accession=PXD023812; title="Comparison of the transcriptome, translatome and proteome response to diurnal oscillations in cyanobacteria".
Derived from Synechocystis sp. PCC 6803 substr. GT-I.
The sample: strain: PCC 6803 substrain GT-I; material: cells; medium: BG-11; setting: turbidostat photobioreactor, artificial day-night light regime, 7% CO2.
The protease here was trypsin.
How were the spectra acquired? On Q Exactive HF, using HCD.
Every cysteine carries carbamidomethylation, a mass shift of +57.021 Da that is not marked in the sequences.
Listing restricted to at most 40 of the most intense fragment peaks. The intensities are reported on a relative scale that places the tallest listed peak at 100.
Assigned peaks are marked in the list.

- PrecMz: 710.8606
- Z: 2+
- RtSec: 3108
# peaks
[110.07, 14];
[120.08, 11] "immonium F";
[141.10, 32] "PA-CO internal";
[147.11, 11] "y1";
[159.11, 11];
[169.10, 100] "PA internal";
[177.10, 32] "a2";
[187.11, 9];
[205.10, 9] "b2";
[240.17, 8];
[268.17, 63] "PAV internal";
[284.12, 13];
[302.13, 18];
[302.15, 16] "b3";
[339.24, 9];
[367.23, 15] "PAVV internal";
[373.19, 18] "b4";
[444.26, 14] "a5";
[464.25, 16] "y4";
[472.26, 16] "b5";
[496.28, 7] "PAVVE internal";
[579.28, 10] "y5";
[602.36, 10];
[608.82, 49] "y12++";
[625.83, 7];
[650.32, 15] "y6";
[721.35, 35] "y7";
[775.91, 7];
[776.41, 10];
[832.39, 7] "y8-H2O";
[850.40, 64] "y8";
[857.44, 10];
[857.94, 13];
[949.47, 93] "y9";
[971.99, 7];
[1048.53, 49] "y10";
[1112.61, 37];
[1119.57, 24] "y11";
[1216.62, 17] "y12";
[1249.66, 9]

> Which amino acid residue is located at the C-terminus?
Residue: lysine (K).

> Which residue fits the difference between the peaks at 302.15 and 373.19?
Measured gap 71.04 versus residue mass 71.04: a match to alanine (A).

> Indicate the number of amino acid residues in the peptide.
14 residues long.

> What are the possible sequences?
* GFPAVVEAADSMVK (0.99)